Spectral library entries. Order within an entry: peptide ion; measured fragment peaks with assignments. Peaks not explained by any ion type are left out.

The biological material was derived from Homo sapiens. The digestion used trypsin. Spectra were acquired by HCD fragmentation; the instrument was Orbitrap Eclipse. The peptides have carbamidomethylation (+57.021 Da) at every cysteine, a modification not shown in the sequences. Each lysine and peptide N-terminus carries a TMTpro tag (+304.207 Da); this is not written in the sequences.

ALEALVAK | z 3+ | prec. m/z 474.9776
143.118:0.027 <int VA-CO>
171.112:0.016 <int VA>
305.214:0.159 <tag ion>
348.256:0.068 <a1>
376.251:0.304 <b1>
451.319:0.438 <y1>
461.340:0.034 <a2>
489.335:0.306 <b2>
515.329:0.014 <y7-H2O++>
522.356:0.715 <y2>
590.382:0.070 <a3>
618.377:0.934 <b3>
621.424:0.177 <y3>
661.419:0.093 <a4>
671.404:0.013 <b4-H2O>
689.413:1.000 <b4>
774.503:0.045 <a5>
802.497:0.262 <b5>
Estimated probability: 99%

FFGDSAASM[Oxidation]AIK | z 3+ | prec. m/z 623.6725
120.080:0.064 <F immonium>
235.074:0.129 <int SM[Oxidation]>
305.213:0.104 <tag ion>
306.110:0.109 <int ASM[Oxidation]>
424.286:0.043 <a1>
451.318:1.000 <y1>
452.281:0.322 <b1>
564.402:0.486 <y2>
599.349:0.184 <b2>
635.438:0.393 <y3>
656.370:0.093 <b3>
718.475:0.046 <y4-CH4SO>
771.396:0.308 <b4>
805.506:0.046 <y5-CH4SO>
840.417:0.277 <b5-H2O>
858.428:0.251 <b5>
869.505:0.040 <y5>
901.470:0.056 <a6>
911.455:0.070 <b6-H2O>
929.464:0.266 <b6>
1000.501:0.191 <b7>
1069.522:0.119 <b8-H2O>
Estimated probability: 99%

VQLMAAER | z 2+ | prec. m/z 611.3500
158.092:0.116 <y1-NH3>
175.118:1.000 <y1>
287.134:0.130 <y2-NH3>
304.161:0.089 <y2>
305.213:0.204 <tag ion>
358.171:0.133 <y3-NH3>
375.198:0.099 <y3>
376.287:0.244 <a1>
404.282:0.507 <b1>
446.234:0.144 <y4>
532.340:0.484 <b2>
577.274:0.189 <y5>
645.423:0.827 <b3>
690.358:0.183 <y6>
776.463:0.430 <b4>
801.390:0.107 <y7-NH3>
818.416:0.474 <y7>
847.499:0.360 <b5>
918.536:0.237 <b6>
1047.570:0.134 <b7>
Estimated probability: 99%